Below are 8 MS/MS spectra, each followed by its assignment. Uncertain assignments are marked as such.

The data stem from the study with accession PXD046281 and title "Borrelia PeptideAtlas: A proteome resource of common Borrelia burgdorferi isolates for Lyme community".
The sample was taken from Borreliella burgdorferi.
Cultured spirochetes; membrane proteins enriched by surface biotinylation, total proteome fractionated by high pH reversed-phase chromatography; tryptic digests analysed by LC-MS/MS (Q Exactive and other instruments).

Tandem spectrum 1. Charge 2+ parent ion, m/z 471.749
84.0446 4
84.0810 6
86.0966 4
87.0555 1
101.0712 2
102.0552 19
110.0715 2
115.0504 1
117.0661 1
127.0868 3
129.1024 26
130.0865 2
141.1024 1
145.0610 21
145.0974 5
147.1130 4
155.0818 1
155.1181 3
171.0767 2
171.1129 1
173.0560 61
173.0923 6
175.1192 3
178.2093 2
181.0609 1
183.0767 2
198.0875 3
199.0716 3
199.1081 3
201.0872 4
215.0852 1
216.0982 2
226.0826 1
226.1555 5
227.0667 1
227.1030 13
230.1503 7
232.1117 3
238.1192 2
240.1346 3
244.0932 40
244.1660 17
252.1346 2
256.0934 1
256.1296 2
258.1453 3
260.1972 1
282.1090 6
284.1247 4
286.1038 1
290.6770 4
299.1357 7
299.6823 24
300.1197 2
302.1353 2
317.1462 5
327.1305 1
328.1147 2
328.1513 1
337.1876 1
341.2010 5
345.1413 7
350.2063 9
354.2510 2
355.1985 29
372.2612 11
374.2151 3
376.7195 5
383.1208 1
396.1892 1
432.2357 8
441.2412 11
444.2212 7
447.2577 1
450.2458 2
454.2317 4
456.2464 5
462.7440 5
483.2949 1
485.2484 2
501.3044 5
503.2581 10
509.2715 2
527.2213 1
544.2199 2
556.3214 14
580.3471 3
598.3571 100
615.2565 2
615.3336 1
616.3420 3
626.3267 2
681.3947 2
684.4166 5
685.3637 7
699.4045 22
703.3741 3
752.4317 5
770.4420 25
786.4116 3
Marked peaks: 147.1130: y1 +K, 244.1660: y2 +P, 372.2612: y3 +K, 501.3044: y4 +E, 598.3571: y5 +P, 299.6823: y5^2, 699.4045: y6 +T, 350.2063: y6^2, 770.4420: y7 +A, 129.1024: y1-18, 130.0865: y1-17, 226.1555: y2-18, 354.2510: y3-18, 483.2949: y4-18, 580.3471: y5-18, 290.6770: y5-18^2, 681.3947: y6-18, 341.2010: y6-18^2, 752.4317: y7-18, 376.7195: y7-18^2, 328.1513: int(TPE), 337.1876: int(PEK-18), 355.1985: int(PEK), 456.2464: int(TPEK), 84.0446: immonium E-18, 84.0810: immonium K-17, 102.0552: immonium E
Proposed peptide: (+42.01)-EATPEKPK via the M+1 peak (0.90)

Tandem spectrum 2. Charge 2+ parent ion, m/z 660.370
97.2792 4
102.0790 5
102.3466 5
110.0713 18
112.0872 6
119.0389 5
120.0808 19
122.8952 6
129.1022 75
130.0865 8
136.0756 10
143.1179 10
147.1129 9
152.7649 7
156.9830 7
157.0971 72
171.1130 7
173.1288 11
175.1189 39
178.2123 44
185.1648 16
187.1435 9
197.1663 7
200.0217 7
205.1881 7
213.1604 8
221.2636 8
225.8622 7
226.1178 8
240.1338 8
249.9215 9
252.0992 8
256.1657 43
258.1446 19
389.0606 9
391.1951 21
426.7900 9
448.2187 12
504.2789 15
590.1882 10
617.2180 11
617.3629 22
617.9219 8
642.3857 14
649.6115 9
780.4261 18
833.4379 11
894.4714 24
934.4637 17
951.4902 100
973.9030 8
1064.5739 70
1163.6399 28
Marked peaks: 175.1189: y1 +R, 391.1951: y3 +SE, 504.2789: y4 +L, 617.3629: y5 +L, 780.4261: y6 +Y, 894.4714: y7 +N, 951.4902: y8 +G, 1064.5739: y9 +L, 1163.6399: y10 +V, 934.4637: y8-17, 448.2187: int(LGNY), 112.0872: immonium R-17, 136.0756: immonium Y
Proposed peptide: (+42.01)-IVLGNYLLSER via the M+1 peak (0.90)

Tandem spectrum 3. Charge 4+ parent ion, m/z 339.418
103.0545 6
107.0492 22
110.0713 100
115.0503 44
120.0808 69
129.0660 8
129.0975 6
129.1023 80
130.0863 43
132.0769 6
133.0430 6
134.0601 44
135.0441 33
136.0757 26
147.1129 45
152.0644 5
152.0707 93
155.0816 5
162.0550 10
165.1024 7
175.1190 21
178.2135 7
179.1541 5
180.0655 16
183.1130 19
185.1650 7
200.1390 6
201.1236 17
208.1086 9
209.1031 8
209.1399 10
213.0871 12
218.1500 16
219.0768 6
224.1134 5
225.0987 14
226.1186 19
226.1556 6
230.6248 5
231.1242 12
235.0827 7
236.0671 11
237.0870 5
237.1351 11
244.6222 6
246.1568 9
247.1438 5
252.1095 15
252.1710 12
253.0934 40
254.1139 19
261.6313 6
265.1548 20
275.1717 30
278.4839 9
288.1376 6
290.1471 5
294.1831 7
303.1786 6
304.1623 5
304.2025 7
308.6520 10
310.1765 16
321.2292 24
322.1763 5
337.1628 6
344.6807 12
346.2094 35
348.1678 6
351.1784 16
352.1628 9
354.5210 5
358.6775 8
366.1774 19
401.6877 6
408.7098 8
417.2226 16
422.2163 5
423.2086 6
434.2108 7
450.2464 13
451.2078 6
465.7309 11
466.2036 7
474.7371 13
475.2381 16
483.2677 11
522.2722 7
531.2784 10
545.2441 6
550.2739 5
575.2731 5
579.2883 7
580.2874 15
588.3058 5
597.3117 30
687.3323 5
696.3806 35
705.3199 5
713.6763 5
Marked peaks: none made
Proposed peptide: no peptide assigned

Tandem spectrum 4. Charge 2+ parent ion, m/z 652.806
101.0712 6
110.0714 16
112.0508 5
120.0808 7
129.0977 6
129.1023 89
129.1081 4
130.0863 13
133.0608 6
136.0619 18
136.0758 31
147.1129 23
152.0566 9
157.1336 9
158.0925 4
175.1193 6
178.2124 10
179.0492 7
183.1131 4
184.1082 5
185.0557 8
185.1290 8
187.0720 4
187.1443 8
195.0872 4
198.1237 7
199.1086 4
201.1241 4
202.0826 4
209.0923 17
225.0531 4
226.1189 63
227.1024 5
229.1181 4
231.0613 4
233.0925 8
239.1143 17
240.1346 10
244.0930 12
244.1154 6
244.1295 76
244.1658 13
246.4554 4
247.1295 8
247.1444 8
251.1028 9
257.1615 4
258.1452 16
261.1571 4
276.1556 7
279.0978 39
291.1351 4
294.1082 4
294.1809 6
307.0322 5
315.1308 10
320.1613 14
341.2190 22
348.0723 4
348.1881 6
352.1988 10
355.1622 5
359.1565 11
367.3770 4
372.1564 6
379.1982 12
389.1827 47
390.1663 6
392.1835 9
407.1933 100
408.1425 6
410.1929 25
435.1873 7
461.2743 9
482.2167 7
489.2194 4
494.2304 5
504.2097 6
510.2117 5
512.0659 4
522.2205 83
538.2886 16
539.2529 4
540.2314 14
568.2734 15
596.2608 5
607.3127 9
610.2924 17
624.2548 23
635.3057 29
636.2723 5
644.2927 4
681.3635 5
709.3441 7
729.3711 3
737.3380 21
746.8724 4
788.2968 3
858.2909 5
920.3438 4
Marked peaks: none made
Proposed peptide: unknown

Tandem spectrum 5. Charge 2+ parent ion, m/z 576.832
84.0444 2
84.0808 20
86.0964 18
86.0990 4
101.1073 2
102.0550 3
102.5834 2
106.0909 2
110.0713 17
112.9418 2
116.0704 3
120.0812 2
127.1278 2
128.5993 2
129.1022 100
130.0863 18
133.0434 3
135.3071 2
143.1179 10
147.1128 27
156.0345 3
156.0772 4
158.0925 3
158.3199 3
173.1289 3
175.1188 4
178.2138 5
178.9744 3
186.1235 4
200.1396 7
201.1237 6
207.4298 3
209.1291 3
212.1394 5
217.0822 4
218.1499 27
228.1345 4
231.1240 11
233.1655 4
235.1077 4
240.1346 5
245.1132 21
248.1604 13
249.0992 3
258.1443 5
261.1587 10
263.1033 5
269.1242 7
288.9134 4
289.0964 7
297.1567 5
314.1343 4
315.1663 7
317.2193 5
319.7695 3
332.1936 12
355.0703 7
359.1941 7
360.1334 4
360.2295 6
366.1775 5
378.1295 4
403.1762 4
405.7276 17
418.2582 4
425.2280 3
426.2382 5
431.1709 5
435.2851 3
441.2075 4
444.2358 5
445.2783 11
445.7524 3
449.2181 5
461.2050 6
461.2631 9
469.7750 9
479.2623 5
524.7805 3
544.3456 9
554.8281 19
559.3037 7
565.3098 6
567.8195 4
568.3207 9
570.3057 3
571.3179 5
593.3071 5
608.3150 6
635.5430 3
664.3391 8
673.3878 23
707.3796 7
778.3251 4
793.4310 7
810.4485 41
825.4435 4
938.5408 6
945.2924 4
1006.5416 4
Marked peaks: 147.1128: y1 +K, 218.1499: y2 +A, 332.1936: y3 +N, 445.2783: y4 +L, 544.3456: y5 +V, 673.3878: y6 +E, 810.4485: y7 +H, 405.7276: y7^2, 938.5408: y8 +K, 469.7750: y8^2, 129.1022: y1-18, 130.0863: y1-17, 200.1396: y2-18, 201.1237: y2-17, 315.1663: y3-17, 366.1775: int(HEV), 479.2623: int(HEVL), 84.0444: immonium E-18, 84.0808: immonium K-17, 86.0964: immonium L/I, 101.1073: immonium K, 102.0550: immonium E, 110.0713: immonium H
Proposed peptide: (+42.01)-GIKHEVLNAK via the M+2 peak (0.90)

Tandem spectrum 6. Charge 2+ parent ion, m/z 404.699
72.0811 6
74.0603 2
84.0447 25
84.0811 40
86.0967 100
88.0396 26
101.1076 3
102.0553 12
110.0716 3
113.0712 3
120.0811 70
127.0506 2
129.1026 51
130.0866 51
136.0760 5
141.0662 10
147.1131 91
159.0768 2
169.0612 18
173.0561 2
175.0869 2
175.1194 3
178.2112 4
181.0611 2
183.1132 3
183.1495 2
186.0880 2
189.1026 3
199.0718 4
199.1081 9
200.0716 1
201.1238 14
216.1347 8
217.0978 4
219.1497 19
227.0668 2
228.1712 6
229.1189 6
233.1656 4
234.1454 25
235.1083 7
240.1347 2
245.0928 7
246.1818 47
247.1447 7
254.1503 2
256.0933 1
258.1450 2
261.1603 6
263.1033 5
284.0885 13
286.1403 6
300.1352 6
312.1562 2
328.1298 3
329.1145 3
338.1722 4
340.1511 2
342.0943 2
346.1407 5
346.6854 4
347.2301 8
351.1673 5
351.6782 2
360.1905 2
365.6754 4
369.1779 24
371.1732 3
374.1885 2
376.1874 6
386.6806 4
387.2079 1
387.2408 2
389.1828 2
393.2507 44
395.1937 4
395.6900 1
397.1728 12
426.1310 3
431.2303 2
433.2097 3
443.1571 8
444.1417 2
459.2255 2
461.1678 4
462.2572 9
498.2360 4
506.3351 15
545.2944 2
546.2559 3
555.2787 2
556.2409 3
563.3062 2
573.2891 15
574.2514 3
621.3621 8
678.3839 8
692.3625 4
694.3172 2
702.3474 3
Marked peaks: 147.1131: y1 +K, 234.1454: y2 +S, 347.2301: y3 +L, 462.2572: y4 +D, 199.1081: b2 +(+42.01)-GV, 346.1407: b3 +M(+15.99), 461.1678: b4 +D, 574.2514: b5 +L, 129.1026: y1-18, 130.0866: y1-17, 216.1347: y2-18, 545.2944: y5-64, 328.1298: b3-18, 397.1728: b4-64, 443.1571: b4-18, 556.2409: b5-18, 546.2559: a5, 395.1937: p-18^2, 395.6900: p-17^2, 72.0811: immonium V, 84.0811: immonium K-17, 86.0967: immonium L/I, 88.0396: immonium D, 101.1076: immonium K
Proposed peptide: (+42.01)-GVM(+15.99)DLSK via the M+1 peak (0.99)

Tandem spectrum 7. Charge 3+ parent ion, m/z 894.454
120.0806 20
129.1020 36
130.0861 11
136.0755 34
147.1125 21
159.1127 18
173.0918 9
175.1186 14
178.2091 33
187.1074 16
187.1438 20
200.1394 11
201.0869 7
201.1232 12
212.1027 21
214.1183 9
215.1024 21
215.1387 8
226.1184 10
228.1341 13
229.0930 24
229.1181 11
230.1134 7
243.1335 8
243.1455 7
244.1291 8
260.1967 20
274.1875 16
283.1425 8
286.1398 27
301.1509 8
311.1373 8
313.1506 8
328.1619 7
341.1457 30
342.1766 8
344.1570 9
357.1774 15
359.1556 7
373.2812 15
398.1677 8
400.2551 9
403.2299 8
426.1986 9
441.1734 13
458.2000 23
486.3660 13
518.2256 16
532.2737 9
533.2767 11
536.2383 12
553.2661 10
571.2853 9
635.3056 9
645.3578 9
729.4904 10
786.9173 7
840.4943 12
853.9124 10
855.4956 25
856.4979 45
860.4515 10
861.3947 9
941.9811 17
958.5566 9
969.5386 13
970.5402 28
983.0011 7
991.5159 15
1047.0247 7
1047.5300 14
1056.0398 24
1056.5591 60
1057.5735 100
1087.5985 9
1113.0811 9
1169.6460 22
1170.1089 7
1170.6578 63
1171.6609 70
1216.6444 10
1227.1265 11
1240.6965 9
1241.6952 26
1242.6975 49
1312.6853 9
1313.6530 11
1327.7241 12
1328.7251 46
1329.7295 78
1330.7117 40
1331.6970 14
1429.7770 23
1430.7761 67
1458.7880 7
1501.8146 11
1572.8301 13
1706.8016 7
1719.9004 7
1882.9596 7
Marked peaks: 147.1125: y1 +K, 260.1967: y2 +I, 373.2812: y3 +L, 187.1438: y3^2, 486.3660: y4 +I, 729.4904: y6 +KD, 958.5566: y8 +ND, 1087.5985: y9 +E, 1216.6444: y10 +E, 1330.7117: y11 +N, 1458.7880: y12 +K, 1572.8301: y13 +N, 786.9173: y13^2, 1719.9004: y14 +F, 860.4515: y14^2, 1882.9596: y15 +Y, 941.9811: y15^2, 991.5159: y16^2 +V, 1056.0398: y17^2 +E, 1227.1265: y20^2 +N(+0.98)NI, 229.1181: b2 +(+42.01)-SV, 129.1020: y1-18, 130.0861: y1-17, 1312.6853: y11-18, 1313.6530: y11-17, 983.0011: y16-17^2, 1047.0247: y17-18^2, 1047.5300: y17-17^2, 553.2661: b5-18, 201.1232: a2, 357.1774: int(NIE), 359.1556: int(DKD), 120.0806: immonium F, 136.0755: immonium Y, 1056.5591: y17^2 M+1, 1331.6970: y11 M+1
Proposed peptide: (+42.01)-SVN(+0.98)NIEVYFNKNEENDKDILIK (0.60) or (+42.01)-SVNN(+0.98)IEVYFNKNEENDKDILIK (0.30)
The peaks do not settle the modification site.

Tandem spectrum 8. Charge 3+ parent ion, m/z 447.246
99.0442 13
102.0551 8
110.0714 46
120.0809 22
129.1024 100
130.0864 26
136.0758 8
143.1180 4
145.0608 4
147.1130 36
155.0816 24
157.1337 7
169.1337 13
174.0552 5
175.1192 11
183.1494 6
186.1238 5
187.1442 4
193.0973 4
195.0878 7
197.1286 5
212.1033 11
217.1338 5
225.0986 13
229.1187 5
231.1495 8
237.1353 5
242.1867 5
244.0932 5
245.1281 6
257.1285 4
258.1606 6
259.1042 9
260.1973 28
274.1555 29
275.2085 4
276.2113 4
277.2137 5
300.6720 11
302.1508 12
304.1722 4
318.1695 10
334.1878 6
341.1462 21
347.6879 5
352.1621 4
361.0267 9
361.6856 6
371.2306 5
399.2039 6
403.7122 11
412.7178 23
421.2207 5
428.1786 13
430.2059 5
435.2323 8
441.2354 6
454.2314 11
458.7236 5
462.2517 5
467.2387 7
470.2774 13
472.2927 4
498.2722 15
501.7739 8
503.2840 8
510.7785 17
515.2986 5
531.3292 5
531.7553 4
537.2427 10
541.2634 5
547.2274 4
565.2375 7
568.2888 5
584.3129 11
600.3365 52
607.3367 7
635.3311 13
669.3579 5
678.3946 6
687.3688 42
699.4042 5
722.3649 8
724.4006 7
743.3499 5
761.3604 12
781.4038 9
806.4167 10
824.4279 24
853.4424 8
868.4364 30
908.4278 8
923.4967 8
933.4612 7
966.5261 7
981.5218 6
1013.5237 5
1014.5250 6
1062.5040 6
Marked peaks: none made
Proposed peptide: no peptide assigned